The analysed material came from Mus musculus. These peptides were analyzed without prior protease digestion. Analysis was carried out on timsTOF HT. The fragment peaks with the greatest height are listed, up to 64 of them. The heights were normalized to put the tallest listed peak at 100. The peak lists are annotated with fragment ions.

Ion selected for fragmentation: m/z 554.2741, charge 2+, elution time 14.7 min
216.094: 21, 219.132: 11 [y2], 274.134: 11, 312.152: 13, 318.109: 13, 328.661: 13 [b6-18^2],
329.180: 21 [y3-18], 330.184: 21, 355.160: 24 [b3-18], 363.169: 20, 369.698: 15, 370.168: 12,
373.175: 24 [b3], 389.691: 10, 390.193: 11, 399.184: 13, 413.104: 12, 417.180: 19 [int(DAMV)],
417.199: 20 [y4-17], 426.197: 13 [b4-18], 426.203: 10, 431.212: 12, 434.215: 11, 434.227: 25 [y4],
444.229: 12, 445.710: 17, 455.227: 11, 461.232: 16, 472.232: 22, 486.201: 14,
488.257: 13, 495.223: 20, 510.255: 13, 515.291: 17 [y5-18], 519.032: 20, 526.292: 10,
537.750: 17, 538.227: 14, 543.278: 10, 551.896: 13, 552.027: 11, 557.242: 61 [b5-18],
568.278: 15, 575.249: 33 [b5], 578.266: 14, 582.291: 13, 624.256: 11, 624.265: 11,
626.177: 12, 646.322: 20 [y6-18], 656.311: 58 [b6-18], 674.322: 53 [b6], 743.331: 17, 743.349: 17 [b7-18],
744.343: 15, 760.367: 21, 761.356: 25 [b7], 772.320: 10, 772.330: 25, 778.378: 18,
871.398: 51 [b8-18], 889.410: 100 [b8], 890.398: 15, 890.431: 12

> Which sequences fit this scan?
EKDAMVSQLS (very high, 99%)

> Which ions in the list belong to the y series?
y2 and y4.

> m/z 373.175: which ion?
m/z 373.175 is assigned as b3, that is, the first 3 residues (EKD), charge 1+.

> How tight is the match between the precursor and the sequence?
The theoretical m/z is 554.2712, which gives an error of +5.3 ppm.

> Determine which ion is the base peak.
m/z 889.410 is b8: the first 8 residues (EKDAMVSQ), charge 1+.